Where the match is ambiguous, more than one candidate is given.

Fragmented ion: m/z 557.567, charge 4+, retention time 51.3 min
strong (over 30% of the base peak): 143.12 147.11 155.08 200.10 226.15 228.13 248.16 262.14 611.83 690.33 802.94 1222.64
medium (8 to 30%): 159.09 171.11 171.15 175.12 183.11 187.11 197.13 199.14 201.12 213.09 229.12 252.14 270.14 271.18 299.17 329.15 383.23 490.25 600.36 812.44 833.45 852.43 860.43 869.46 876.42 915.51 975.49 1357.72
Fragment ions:
ion	m/z
y1	147.11
y2	248.16
y11	1222.64
y11^2	611.83
y15^2	802.94
y17^2	915.51
b3	200.10
b4	299.17
a4	271.18
GAV internal	228.13
PTA-18 internal	252.14
PTA internal	270.14
PTAL internal	383.23
Putative IDs:
1. AGAVVPKPTALPSSRGEYVVTK, 0.90
Mods: none
Elemental formula: C100H167N27O30
Cleavages seen: 7 of 21

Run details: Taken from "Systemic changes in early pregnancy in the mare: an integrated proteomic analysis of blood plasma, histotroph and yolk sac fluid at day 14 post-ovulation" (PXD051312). The sample derives from Equus caballus. enzyme=trypsin. The method of fragmentation was HCD.